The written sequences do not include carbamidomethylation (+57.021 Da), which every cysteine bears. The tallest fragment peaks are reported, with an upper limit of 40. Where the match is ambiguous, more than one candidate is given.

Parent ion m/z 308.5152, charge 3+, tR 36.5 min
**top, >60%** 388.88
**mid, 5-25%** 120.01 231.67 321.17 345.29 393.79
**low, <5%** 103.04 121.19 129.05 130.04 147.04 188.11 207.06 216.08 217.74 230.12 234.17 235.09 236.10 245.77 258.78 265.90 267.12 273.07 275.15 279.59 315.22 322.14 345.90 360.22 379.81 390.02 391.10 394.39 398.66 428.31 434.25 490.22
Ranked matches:
* FSRVISSK [99%]
PTMs: none | Elemental formula: C41H70N12O12 | Monoisotopic mass: 922.5236 Da | Share of listed intensity explained: 72% | Backbone bonds with an ion: 4 of 7 | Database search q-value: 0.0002 | From protein: Calmodulin (cam1, P05933) | Location: 143-150 | Precursor neutral mass: 922.524 Da | Order not fixed by the main ion series: R3-V4, S6-K8
Peak assignments:
388.88  y_7²⁺
120.01  imm F
321.17  y_3
345.29  y_6²⁺
379.81  y_7-H2O²⁺
490.22  b_4
434.25  y_4

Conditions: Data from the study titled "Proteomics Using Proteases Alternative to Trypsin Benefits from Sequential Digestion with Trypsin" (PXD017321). This one is from Schizosaccharomyces pombe OY26. Sample conditions: strain: oy26; material: whole cell lysate; extract: in-gel digest with GluC. Proteolytic enzyme: Glu-C. The measurements used LTQ Orbitrap Elite as the mass spectrometer and CID for fragmentation. Low-resolution MS/MS; allow 0.5 m/z on fragment masses.